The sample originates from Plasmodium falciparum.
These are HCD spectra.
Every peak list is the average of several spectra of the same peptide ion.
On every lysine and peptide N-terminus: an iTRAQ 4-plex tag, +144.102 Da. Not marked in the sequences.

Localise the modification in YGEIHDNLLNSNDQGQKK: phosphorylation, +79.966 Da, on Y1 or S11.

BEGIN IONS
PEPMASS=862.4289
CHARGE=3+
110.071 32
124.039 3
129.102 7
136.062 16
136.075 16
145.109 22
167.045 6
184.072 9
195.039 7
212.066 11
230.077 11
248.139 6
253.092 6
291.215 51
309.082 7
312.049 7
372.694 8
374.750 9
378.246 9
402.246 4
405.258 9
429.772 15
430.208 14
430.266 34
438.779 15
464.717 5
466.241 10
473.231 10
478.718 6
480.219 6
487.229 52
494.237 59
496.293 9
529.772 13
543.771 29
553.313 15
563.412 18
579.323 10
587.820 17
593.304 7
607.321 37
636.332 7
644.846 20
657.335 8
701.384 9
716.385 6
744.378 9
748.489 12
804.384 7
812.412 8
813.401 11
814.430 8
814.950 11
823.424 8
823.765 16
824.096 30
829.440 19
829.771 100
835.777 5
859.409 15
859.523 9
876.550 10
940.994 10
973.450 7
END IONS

S11 is the site: YGEIHDNLLNS[Phospho]NDQGQKK. When tested against b7++ at 487.229, b3 at 494.237 and b4 at 607.321, the placement at S11 holds and the placement at Y1 does not.

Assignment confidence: 99%
Peak labels:
m/z 110.07: H immonium
m/z 136.08: Y immonium
m/z 145.11: intact tag
m/z 230.08: int. DN
m/z 253.09: int. HD
m/z 291.22: y1
m/z 372.69: b5++
m/z 374.75: y4++
m/z 430.21: b6++
m/z 430.27: y5-NH3++
m/z 438.78: y5++
m/z 466.24: a3
m/z 478.72: b7-NH3++
m/z 480.22: int. IHDN
m/z 487.23: b7++
m/z 494.24: b3
m/z 496.29: y6++
m/z 543.77: b8++
m/z 553.31: y7++
m/z 563.41: y2
m/z 579.32: a4
m/z 587.82: y8-H3PO4++
m/z 607.32: b4
m/z 644.85: y9-H3PO4++
m/z 657.34: b10++
m/z 701.38: y10-H3PO4++
m/z 716.39: a5
m/z 744.38: b5
m/z 748.49: y4
m/z 814.95: y12-H3PO4++
m/z 829.77: precursor-H3PO4+++
m/z 859.41: b6
m/z 859.52: y5-NH3
m/z 876.55: y5
m/z 940.99: y14-H3PO4++
m/z 973.45: b7